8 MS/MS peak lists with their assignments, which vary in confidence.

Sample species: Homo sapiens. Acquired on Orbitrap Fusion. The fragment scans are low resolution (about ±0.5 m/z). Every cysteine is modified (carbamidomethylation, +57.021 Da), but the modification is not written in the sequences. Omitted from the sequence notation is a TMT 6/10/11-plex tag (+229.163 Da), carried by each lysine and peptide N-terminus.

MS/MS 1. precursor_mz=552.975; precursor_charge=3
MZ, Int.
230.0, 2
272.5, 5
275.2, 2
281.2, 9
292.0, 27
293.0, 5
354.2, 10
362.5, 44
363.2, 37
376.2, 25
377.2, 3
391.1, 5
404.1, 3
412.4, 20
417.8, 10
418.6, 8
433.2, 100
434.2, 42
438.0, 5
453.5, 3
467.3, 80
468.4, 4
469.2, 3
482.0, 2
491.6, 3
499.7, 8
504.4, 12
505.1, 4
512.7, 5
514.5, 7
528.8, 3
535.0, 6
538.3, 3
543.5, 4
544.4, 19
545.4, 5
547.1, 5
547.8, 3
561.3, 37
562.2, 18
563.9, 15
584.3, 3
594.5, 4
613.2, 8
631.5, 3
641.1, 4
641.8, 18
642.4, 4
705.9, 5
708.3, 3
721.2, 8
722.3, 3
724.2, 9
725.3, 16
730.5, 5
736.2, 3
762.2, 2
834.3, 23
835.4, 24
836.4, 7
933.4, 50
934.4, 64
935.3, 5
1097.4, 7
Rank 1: GPS[Phospho]GLLVYQGK, probability 99%
Intensity explained: 58%; Order not shown by the fragments: G1-L5
Interpreted peaks:
mz,ion
433.2,y2
467.3,b7++
933.4,b7
362.5,y4++
561.3,y3
376.2,y1
835.4,b7-H3PO4
834.3,b6
412.4,y5++
562.2,y3 iso1
641.8,b10++
563.9,b9-H3PO4++
417.8,b6++
724.2,y4
281.2,y3++
613.2,b9++
721.2,b5
499.7,b8-H3PO4++
836.4,b7-H3PO4 iso1
377.2,y1 iso1
722.3,b5 iso1

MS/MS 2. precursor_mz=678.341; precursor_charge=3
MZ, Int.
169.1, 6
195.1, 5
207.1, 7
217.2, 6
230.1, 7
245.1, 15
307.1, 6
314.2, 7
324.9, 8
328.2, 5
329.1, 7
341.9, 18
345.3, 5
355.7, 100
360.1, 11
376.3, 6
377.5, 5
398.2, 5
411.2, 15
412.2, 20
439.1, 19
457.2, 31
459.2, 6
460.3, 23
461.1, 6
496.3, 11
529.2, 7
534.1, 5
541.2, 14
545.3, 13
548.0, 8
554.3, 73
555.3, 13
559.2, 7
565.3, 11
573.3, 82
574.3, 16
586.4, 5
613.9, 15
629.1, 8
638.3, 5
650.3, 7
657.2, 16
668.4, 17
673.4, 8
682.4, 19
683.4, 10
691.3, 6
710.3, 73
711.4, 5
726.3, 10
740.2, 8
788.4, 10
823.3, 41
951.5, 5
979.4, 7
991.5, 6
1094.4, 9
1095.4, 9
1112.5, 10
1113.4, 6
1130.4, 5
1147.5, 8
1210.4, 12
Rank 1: ETIHLPASS[Phospho]PHPPPFP, probability 80% or ETIHLPAS[Phospho]SPHPPPFP, probability 15%
Interpreted peaks for the first candidate:
mz,ion
355.7,b4++
573.3,b3
710.3,b4
554.3,y5
823.3,b5
457.2,y4
460.3,b2
412.2,b5++
439.1,y4-H2O
245.1,y2-H2O
545.3,a3
1210.4,y11
496.3,b7++
360.1,y3
1112.5,y11-H3PO4
788.4,y7
1095.4,y10-H2O
991.5,b7
711.4,b4 iso1

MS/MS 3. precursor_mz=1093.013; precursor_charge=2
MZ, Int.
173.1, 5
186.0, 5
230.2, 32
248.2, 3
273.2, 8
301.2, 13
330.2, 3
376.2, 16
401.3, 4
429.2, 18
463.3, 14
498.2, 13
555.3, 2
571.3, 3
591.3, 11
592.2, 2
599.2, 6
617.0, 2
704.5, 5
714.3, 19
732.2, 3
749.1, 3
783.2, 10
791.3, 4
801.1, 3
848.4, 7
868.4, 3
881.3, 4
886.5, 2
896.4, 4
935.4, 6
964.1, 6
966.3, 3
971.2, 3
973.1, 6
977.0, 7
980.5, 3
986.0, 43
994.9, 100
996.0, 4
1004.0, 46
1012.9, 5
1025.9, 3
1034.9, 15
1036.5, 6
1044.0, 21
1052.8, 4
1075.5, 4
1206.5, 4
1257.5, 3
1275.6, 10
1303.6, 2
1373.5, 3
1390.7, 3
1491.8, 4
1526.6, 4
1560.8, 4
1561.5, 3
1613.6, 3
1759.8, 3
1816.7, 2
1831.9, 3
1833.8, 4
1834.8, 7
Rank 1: AQS[Phospho]TDS[Phospho]LGTSGSLQSK, probability 45% or AQS[Phospho]TDSLGT[Phospho]SGSLQSK, probability 35% or AQS[Phospho]TDSLGTS[Phospho]GSLQSK, probability 10%
Interpreted peaks for the first candidate:
mz,ion
1044.0,prec-H3PO4++
714.3,b5-H3PO4
429.2,b2
376.2,y1
463.3,y2
301.2,b1
498.2,b3-H3PO4
591.3,y3
1275.6,y11-H3PO4
273.2,a1
848.4,y6
1036.5,y8
599.2,b4-H3PO4
935.4,y7
704.5,y4
881.3,b6-H3PO4
1491.8,y13-H3PO4
791.3,y5
1075.5,b7-NH3
401.3,a2
1373.5,y11
1390.7,y12-H3PO4
592.2,y3 iso1

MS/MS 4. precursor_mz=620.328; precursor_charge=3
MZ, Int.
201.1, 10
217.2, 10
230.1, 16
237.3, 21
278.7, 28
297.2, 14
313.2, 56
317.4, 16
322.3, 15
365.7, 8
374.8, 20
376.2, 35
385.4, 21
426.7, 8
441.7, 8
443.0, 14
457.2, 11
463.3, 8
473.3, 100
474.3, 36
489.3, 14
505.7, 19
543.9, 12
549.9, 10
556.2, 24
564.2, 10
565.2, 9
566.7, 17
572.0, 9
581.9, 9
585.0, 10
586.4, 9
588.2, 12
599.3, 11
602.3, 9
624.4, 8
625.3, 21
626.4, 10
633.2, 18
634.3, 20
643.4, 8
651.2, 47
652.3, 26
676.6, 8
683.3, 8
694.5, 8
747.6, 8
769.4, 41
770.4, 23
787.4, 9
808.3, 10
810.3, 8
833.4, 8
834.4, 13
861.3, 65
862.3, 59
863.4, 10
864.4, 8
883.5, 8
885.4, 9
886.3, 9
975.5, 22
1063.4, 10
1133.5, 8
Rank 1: NYGSPLISGST[Phospho]PK, probability 90% or NYGSPLISGS[Phospho]TPK, probability 5%
Intensity explained: 40%; Order not shown by the fragments: N1-Y2, P5-L6, S8-T11
Interpreted peaks for the first candidate:
mz,ion
473.3,y2
861.3,b6
651.2,b4
474.3,y2 iso1
376.2,y1
652.3,b4 iso1
556.2,y8++ or y3-H3PO4
237.3,y2++
634.3,b4-NH3
633.2,b4-H2O
443.0,y6++
599.3,y10-H3PO4++
564.2,b3
787.4,y6-H3PO4
885.4,y6
643.4,y4-H3PO4
676.6,y11++

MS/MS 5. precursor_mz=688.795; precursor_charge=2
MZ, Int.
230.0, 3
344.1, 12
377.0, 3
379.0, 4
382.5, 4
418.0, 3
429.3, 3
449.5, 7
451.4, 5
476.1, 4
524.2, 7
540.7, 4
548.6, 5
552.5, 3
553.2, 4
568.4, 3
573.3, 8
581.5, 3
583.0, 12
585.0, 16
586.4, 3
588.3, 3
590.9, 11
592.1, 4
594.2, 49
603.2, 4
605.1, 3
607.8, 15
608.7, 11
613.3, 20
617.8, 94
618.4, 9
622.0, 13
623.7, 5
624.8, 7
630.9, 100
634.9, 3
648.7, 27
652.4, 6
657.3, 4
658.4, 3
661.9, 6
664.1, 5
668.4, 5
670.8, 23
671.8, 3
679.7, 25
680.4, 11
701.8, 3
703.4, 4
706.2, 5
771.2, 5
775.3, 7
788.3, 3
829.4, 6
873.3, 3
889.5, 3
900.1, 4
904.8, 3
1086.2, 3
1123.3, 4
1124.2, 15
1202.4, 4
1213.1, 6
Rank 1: NCS[Phospho]ASTSQGR, probability 50% or NCSAS[Phospho]TSQGR, probability 45%
Interpreted peaks for the first candidate:
mz,ion
679.7,prec-H2O++
344.1,b1
573.3,b3-H3PO4
775.3,y8-H3PO4
829.4,b5
706.2,y7
476.1,a2
1202.4,b9
429.3,y4-H2O
873.3,y8

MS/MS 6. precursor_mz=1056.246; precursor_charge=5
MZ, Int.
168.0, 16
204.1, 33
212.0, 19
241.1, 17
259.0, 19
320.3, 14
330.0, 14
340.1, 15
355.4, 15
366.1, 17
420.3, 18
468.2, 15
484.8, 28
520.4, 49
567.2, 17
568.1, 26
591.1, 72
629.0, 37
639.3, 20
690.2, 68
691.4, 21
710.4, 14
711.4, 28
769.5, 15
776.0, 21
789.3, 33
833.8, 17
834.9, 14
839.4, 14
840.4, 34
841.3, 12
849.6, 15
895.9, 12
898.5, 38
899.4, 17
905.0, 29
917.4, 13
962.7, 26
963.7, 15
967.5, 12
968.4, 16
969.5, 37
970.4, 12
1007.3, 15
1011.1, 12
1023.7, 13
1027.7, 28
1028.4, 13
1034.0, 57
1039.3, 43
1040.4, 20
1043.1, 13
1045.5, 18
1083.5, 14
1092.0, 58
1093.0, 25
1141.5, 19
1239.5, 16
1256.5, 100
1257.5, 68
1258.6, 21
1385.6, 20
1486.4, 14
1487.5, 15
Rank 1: SNHAAEEASS[Phospho]EDEEEEEVQAM[Oxidation]QSFNSTQQNETEPNQQVVGTEER, probability 65% or SNHAAEEAS[Phospho]SEDEEEEEVQAM[Oxidation]QSFNSTQQNETEPNQQVVGTEER, probability 30%
Interpreted peaks for the first candidate:
mz,ion
1256.5,y11
591.1,y5
1257.5,y11 iso1
690.2,y6
1092.0,b17++
520.4,b8++
1039.3,b8
898.5,b14++
629.0,y11++
789.3,y7
484.8,b7++
568.1,b3
962.7,b15++
639.3,b4
1040.4,b8 iso1
1385.6,y12
1141.5,b18++ or y10-H2O
420.3,b6++
1045.5,y9
833.8,b13++
968.4,b7
1239.5,y11-NH3
1486.4,y13 or b24-H2O++
839.4,b6
320.3,b4++
917.4,y8
1028.4,y9-NH3

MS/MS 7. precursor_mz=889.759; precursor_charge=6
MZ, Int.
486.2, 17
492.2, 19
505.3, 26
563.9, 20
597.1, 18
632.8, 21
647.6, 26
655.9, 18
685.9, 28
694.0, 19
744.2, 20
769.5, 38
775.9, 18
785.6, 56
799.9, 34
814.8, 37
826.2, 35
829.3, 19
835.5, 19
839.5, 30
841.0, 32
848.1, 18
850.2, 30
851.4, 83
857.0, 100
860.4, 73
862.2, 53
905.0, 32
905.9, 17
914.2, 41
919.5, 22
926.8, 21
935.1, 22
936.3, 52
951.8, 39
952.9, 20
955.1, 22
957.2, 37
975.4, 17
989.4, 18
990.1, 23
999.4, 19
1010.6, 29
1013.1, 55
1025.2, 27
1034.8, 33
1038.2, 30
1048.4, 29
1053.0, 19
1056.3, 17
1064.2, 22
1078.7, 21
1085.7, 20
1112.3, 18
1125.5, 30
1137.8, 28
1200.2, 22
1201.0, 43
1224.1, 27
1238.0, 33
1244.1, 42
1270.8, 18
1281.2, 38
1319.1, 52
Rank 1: unidentified

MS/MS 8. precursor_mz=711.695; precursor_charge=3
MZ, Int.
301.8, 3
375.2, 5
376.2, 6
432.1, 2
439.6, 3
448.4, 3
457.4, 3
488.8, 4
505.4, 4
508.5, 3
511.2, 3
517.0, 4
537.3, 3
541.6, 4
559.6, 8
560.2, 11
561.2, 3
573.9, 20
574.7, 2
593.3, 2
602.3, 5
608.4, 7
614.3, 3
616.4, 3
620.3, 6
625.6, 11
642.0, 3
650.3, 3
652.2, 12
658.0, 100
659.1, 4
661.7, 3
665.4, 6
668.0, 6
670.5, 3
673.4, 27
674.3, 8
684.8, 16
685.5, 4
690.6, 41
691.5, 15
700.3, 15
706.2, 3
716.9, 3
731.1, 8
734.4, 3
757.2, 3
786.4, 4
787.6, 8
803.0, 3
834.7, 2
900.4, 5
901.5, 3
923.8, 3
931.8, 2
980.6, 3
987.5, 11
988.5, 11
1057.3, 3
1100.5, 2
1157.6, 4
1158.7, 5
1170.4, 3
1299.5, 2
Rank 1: RFS[Phospho]M[Oxidation]EGISNILQSGIR, probability 99%
Intensity explained: 28%; Order not shown by the fragments: R1-S3, M4-E5, Q12-R16
Interpreted peaks:
mz,ion
673.4,y6
573.9,b7++
700.3,b3
625.6,b9-H3PO4++
560.2,y5
987.5,y9
731.1,b10++
375.2,b4-H3PO4++
602.3,b3-H3PO4
900.4,y8
1157.6,y11
786.4,y7
301.8,b3-H3PO4++
901.5,y8 iso1
561.2,y5 iso1
439.6,b5-H3PO4++
1100.5,y10